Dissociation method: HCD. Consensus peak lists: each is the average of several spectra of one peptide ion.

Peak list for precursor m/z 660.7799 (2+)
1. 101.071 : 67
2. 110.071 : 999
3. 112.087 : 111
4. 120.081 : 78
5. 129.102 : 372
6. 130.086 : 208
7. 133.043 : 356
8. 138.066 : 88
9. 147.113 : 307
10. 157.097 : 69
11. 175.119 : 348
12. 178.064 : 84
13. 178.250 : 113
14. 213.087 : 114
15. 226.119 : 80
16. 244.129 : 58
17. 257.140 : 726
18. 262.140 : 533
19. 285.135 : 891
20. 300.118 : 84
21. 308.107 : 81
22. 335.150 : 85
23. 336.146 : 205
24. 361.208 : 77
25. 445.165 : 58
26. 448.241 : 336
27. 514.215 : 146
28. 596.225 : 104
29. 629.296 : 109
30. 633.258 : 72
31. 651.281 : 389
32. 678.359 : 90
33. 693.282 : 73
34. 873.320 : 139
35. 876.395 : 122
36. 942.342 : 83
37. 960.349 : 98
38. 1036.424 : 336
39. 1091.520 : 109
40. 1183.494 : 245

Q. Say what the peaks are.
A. 147.113 (y1 +K); 262.140 (y2 +D); 361.208 (y3 +V); 448.241 (y4 +S); 876.395 (y8); 1036.424 (y9 +C[Carbamidomethyl]); 1183.494 (y10 +F); 285.135 (b2 +HF); 445.165 (b3 +C[Carbamidomethyl]); 873.320 (b7); 960.349 (b8 +S); 129.102 (y1-H2O); 130.086 (y1-NH3); 244.129 (y2-H2O); 942.342 (b8-H2O); 257.140 (a2); 213.087 (internal DP); 300.118 (internal PDS); 308.107 (internal FC[Carbamidomethyl]); 514.215 (internal PDSVD); 110.071 (imm. H); 120.081 (imm. F); 133.043 (imm. C(cam))

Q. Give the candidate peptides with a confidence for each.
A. HFC[Carbamidomethyl]TDPDSVDK
Estimated confidence: 0.99

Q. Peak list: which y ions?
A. y1, y2, y3, y4, y8, y9 and y10.